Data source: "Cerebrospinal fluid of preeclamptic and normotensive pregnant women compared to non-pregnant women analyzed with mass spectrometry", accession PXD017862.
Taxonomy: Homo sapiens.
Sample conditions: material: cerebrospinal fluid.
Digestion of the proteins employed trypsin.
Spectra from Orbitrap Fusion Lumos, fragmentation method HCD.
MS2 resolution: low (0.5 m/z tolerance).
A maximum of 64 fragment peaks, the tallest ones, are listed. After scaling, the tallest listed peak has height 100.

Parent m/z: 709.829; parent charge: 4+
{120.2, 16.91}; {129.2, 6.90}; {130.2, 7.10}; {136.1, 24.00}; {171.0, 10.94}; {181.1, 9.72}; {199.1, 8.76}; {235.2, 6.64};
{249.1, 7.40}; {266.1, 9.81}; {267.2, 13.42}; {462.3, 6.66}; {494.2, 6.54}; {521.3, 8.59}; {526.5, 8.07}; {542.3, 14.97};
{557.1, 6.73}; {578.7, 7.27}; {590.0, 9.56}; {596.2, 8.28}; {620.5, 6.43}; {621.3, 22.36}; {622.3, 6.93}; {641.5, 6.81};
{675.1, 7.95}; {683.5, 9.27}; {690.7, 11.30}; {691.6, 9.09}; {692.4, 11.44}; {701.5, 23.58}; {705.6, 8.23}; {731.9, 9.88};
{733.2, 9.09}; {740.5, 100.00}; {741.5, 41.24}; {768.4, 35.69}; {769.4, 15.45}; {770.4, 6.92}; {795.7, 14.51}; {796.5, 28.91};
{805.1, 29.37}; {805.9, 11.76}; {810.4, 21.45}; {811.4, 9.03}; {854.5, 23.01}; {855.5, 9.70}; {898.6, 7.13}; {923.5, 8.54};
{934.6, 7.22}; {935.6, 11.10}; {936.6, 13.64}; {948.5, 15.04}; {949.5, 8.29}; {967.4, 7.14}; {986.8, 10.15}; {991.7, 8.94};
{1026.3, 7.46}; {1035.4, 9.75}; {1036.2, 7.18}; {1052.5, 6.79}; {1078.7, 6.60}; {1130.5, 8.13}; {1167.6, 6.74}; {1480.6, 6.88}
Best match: HQ(deam)PQEFPTYVEPTNDEIC(cam)EAFRK, 70%; HQPQ(deam)EFPTYVEPTNDEIC(cam)EAFRK, 25%
Observed mass: 2835.287 Da
Ion assignments for the first candidate:
120.2 → Imm-F
129.2 → y1-H2O
130.2 → y1-NH3
136.1 → Imm-Y
249.1 → b2-H2O
267.2 → b2
462.3 → y7^2
494.2 → y12^3
521.3 → y4
621.3 → b5
622.3 → b5+i
641.5 → y10^2
690.7 → y17^3
705.6 → precursor-H2O^4
740.5 → y12^2
768.4 → b6
769.4 → b6+i
805.1 → y13^2
810.4 → y6
811.4 → y6+i
854.5 → y14^2
923.5 → y7
948.5 → b8-H2O or b16-H2O^2
986.8 → y16^2
1035.4 → y17^2 or y8-NH3
1052.5 → y8
1167.6 → y9